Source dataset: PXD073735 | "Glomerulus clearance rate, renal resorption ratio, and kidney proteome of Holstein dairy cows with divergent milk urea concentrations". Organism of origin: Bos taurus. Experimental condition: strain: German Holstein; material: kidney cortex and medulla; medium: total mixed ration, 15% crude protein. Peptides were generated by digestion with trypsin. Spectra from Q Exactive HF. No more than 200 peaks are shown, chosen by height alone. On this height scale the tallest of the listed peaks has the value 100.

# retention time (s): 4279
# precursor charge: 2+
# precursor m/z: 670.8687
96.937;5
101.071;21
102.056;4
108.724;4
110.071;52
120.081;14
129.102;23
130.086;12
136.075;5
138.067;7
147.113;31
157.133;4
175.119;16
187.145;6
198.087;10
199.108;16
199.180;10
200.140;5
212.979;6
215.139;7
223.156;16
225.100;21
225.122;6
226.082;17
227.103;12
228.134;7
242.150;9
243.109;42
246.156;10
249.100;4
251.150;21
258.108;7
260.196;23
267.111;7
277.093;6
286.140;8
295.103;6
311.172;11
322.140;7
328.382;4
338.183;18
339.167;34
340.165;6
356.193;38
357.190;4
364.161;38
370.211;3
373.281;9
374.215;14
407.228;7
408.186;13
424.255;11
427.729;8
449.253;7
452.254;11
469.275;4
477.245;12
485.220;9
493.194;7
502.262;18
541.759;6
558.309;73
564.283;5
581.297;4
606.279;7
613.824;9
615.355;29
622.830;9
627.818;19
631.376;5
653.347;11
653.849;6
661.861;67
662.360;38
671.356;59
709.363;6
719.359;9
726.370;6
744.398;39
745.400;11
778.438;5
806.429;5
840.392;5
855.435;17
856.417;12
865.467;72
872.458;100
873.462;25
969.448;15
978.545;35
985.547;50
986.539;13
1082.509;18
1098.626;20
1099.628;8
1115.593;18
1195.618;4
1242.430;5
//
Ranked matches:
#1 QNLIQELQQAR - almost certain, 99%
Mods: none
Molecular formula: C56H97N19O19
Precursor error: +1.5 ppm
Cleavages seen: 8 of 10
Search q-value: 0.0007
From protein: Calbindin (CALB1, P04467)
Location: 37-47
Organism: Bos taurus
Observed mass: 1339.723 Da
Ions assigned:
101.071,a1
102.056,immonium E
175.119,y1
200.140,internal-NL-CO
225.100,b2-H2O
226.082,b2-NH3
228.134,internal-NL
242.150,internal-IQ
243.109,b2
246.156,y2
258.108,internal-QE
338.183,b3-H2O
339.167,b3-NH3
356.193,b3
357.190,y3-NH3
370.211,internal-LQQ
374.215,y3
427.729,y7-H2O(2+)
452.254,b4-NH3
469.275,b4
615.355,y5
661.861,p-H2O(2+)
662.360,p-H2O(2+) 13C
744.398,y6
745.400,y6 13C
855.435,y7-NH3
872.458,y7
873.462,y7 13C
985.547,y8
1098.626,y9
1099.628,y9 13C